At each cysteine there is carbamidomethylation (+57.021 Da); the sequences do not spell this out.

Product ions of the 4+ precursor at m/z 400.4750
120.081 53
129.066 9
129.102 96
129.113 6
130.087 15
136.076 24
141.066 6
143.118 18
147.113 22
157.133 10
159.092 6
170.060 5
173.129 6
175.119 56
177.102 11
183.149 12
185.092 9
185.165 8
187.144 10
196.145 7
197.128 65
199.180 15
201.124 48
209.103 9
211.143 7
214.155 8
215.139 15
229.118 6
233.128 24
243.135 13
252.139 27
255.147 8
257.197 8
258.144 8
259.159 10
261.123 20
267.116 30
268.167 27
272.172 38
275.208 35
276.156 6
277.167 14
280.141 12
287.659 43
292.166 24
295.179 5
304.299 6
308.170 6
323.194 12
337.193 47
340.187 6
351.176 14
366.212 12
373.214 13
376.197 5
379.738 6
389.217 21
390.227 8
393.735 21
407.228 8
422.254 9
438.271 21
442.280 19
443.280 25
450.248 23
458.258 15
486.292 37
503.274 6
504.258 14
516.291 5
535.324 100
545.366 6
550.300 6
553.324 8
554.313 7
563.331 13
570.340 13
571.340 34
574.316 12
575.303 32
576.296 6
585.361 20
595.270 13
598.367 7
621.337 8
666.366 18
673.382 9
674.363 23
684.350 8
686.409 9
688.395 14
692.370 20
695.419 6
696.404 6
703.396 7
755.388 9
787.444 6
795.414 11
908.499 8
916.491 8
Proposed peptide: QLAAHAVLEMPYKK - 99%
Modifications: none; Molecular formula: C73H119N19O19S; Bond coverage: 8 of 13; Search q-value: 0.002; From protein: Microneme protein MIC2 (TGGT1_201780, A0A125YK19); Measured neutral mass: 1597.871 Da
Ions assigned: 535.324 [y4]; 129.102 [y1-H2O]; 337.193 [b7-H2O²⁺]; 287.659 [b6-H2O²⁺]; 275.208 [y2]; 252.139 [b5-H2O²⁺]; 268.167 [y4²⁺]; 136.076 [imm(Y)]; 674.363 [b7-NH3]; 147.113 [y1]; 438.271 [y3]; 389.217 [int PYK]; 393.735 [b8-H2O²⁺]; 666.366 [y5]; 130.087 [y1-NH3]; 458.258 [b9-H2O²⁺]; 351.176 [int AAHA]; 504.258 [b5-NH3]; 574.316 [b6-H2O]; 280.141 [int AAH]; 366.212 [b4-H2O]; 795.414 [y6]; 673.382 [b7-H2O]; 257.197 [y2-H2O]; 916.491 [b9-NH3]; 908.499 [y7]; 214.155 [a2]; 503.274 [b5-H2O]; 787.444 [b8-NH3]; 340.187 [y12⁴⁺]; 308.170 [int HAV]; 295.179 [b3-H2O]

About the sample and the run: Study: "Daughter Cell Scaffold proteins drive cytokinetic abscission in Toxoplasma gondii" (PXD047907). Biological source: Toxoplasma gondii GT1. The study characterises Daughter Cell Scaffold proteins (DCS1, DCS2, PP2A-B2/DCS3) needed for cytokinetic abscission in Toxoplasma gondii tachyzoites. HA-tagged auxin-degradable strains and the parental Tir1 strain were used in anti-HA co-immunoprecipitations, with input and bound fractions analysed by mass spectrometry to find interacting partners. The proteins underwent trypsin digestion. Spectra from Q Exactive.